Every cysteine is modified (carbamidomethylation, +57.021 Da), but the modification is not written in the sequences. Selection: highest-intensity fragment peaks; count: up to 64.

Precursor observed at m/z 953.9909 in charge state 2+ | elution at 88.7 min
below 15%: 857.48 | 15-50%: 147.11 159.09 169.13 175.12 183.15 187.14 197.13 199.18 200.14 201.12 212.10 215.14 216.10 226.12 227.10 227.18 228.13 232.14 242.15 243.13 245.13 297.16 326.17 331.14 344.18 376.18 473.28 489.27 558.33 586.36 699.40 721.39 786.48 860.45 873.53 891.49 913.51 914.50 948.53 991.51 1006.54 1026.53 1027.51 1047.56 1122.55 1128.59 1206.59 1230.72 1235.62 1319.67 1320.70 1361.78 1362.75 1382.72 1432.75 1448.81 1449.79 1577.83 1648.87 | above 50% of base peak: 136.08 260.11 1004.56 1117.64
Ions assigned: [(147.11, "y1"), (215.14, "a2"), (243.13, "b2"), (326.17, "b3-H2O"), (344.18, "b3"), (376.18, "y3"), (489.27, "y4"), (1206.59, "y10"), (1319.67, "y11"), (1432.75, "y12")]
Assignment: IETMLLDDFNLIINDK (99%)
Precursor mass error: -4.5 ppm; Order taken from the database: I1-E2, D7-I12, N14-D15

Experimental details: Taxon: Nasonia vitripennis. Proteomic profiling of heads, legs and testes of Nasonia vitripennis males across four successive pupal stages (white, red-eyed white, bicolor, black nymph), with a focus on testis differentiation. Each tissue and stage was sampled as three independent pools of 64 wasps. Peptides were produced with trypsin as the protease. The instrument used was Q Exactive HF.